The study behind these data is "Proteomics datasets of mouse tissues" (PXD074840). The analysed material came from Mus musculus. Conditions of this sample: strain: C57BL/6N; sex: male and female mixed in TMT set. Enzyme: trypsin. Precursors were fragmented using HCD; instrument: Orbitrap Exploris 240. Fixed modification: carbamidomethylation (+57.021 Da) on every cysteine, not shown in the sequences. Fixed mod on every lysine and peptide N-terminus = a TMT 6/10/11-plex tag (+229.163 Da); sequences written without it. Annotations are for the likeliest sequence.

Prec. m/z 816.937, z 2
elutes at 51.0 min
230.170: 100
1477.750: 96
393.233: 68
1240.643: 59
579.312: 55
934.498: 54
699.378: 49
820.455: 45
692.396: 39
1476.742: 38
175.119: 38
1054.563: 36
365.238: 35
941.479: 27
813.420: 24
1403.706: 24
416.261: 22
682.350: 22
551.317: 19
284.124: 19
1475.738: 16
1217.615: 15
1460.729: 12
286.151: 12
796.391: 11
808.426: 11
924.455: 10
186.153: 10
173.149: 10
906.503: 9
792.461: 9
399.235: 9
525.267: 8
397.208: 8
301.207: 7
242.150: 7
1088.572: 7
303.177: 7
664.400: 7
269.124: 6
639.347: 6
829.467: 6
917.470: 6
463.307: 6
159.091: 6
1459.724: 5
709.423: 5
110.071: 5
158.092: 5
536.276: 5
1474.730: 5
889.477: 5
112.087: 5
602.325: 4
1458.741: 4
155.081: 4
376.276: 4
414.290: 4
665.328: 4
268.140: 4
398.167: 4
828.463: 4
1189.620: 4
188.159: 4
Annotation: y1 +R (175.119), y2 +Q (303.177), y3 +L (416.261), y5 +GE (602.325), y6 +P (699.378), y7 +N (813.420), y8 +Q (941.479), y9 +L (1054.563), y10 +W (1240.643), b1 +Y (393.233), b2 +W (579.312), b3 +L (692.396), b4 +Q (820.455), b5 +N (934.498), b7 +PG (1088.572), b8 +E (1217.615), y1-NH3 (158.092), y2-NH3 (286.151), y3-NH3 (399.235), y6-NH3 (682.350), y7-NH3 (796.391), y8-NH3 (924.455), b5-NH3 (917.470), a1 (365.238), a2 (551.317), a3 (664.400), a4 (792.461), a5 (906.503), a8 (1189.620), precursor-NH3^2 (808.426), int PG (155.081), int LQ (242.150), int NPG (269.124), int PGE (284.124), int PGEL (397.208), int NPGE (398.167), int PGELQ (525.267), imm(R-NH3) (112.087), imm(W) (159.091), tag ion (230.170)
Proposed sequence: YWLQNPGELQR (prob. 99%)
Calculated mass: 1631.8623 Da
Explained intensity: 75%
Bond coverage: 10 of 10
Protein: N-acyl-aromatic-L-amino acid amidohydrolase (carboxylate-forming) (Acy3, Q91XE4)
Neutral mass: 1631.859 Da